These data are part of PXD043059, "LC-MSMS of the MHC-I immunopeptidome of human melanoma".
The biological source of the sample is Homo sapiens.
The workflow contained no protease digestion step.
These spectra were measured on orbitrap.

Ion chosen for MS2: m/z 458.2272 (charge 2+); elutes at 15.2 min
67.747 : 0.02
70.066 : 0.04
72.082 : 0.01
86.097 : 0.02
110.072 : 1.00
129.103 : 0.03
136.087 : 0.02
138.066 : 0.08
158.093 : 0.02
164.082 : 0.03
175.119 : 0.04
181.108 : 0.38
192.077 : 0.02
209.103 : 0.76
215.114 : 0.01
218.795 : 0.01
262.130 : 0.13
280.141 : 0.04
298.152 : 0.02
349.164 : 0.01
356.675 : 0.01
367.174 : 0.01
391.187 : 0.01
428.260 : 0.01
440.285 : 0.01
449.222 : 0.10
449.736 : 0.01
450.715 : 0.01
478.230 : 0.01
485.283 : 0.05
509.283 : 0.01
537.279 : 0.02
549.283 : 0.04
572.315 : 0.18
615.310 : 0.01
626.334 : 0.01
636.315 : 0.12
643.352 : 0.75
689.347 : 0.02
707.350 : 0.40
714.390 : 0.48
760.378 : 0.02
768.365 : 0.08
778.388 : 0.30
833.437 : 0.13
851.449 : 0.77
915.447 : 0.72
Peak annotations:
* 175.12 = y1 +R
* 549.28 = y5
* 636.32 = y6 +S
* 707.35 = y7 +A
* 778.39 = y8 +A
* 209.10 = b2 +HA
* 280.14 = b3 +A
* 367.17 = b4 +S
* 537.28 = b6 +GL
* 158.09 = y1-NH3
* 215.11 = y2-NH3
* 428.26 = y4-CH4SO
* 485.28 = y5-CH4SO
* 572.32 = y6-CH4SO
* 643.35 = y7-CH4SO
* 689.35 = y7-H2O
* 714.39 = y8-CH4SO
* 760.38 = y8-H2O
* 262.13 = b3-H2O
* 349.16 = b4-H2O
* 181.11 = a2
* 509.28 = a6
* 449.22 = p-H2O++
* 915.45 = p
* 86.10 = L/I immonium
* 110.07 = H immonium
Shortlist:
#1 HAASGLM(ox)GR | very high
Modifications: oxidation on M7
Molecular formula: C36H62N14O12S
Monoisotopic mass: 914.4392 Da
Explained intensity: 81%
Bond coverage: 6 of 8
Source protein: Synaptosomal-associated protein 47 (SNAP47, Q5SQN1)
Location: 373-381
Measured neutral mass: 914.440 Da